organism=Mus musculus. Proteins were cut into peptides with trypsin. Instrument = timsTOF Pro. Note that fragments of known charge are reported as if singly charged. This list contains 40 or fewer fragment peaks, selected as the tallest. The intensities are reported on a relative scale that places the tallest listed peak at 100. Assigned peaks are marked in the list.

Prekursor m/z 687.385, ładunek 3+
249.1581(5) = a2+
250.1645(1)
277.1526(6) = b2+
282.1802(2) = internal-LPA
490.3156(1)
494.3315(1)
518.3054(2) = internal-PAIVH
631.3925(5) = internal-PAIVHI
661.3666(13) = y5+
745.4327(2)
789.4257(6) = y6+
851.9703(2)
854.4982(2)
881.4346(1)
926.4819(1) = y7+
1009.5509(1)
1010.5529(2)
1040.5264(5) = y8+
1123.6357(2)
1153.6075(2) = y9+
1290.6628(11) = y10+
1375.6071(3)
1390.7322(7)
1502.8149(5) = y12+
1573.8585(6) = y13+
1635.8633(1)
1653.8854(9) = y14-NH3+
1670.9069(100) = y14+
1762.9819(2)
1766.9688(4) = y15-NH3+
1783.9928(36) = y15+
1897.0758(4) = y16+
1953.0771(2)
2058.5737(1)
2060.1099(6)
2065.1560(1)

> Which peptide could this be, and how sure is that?
#1 YLLPAIVHINHQPFLER (0.99)

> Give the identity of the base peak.
The peak at m/z 1670.9069 is assigned to y14+, which represents the last 14 residues (PAIVHINHQPFLER), charge 1+.

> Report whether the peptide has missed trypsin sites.
No, none.

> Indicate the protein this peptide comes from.
Probable ATP-dependent RNA helicase DDX5 (Ddx5, Q61656), residues 148 to 164 (other genes whose proteins hold it: 1).